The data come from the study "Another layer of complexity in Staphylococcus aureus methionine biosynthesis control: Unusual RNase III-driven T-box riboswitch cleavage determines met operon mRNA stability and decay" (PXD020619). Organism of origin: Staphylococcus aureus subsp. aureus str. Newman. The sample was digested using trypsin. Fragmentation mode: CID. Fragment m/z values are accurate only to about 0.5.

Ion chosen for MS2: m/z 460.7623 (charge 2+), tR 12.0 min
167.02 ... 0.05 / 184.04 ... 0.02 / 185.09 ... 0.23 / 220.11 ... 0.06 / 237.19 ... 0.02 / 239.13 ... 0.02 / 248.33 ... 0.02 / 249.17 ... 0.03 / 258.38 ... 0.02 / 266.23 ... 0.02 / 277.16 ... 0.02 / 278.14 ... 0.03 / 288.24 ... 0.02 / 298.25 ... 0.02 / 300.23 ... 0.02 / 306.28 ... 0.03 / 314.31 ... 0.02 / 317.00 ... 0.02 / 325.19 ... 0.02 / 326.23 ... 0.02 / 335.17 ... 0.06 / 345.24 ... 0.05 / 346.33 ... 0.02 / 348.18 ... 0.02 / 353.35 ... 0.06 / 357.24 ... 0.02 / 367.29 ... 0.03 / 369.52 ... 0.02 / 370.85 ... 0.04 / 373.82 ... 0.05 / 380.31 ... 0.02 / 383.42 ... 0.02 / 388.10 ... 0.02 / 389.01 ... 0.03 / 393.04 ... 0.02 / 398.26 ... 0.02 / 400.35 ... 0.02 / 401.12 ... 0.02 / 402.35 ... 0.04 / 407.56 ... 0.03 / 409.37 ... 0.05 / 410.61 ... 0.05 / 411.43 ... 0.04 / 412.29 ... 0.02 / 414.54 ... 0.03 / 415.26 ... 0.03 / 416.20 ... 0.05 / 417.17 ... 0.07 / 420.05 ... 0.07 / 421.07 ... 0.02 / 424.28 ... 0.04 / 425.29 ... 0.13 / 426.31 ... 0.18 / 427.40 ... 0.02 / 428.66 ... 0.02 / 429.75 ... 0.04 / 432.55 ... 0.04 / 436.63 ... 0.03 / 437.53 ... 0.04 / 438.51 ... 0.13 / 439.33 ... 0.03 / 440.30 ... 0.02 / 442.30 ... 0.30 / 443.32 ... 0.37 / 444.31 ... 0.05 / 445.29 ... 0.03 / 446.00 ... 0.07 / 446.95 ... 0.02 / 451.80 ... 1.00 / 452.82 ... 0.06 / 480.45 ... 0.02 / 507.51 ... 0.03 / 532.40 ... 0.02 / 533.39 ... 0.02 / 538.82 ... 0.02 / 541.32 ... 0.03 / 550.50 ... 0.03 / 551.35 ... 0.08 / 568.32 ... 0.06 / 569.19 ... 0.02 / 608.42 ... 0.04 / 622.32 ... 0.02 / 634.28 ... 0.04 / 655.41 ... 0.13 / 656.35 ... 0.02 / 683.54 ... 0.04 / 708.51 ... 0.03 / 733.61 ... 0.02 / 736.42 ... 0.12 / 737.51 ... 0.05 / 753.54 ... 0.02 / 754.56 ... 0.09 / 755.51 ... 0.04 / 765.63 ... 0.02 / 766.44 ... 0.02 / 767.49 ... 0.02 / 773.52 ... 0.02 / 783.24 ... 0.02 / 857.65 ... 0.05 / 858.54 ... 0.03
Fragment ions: 185.09 -> y(1), 568.32 -> y(5), 655.41 -> y(6), 754.56 -> y(7), 551.35 -> b(5), 608.42 -> b(6), 736.42 -> b(7), 249.17 -> b(2)-NH3, 335.17 -> b(3)-H2O, 325.19 -> a(3), 451.80 -> precursor-H2O 2+, 569.19 -> y(5) isotope, 656.35 -> y(6) isotope, 755.51 -> y(7) isotope
Likeliest peptide: R[Label:13C(6)15N(4)]VSPTGQR[Label:13C(6)15N(4)] (prob. 99%)
Error: -0.2 ppm | Intensity explained: 35% | Bond coverage: 6 of 7 | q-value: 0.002 | Protein match: RNA pseudouridylate synthase (NWMN_1742, A0A0H3K905) | Protein positions: 187-194 | Species: Staphylococcus aureus | Measured neutral mass: 919.510 Da | Stretches of unproven order: P4-T5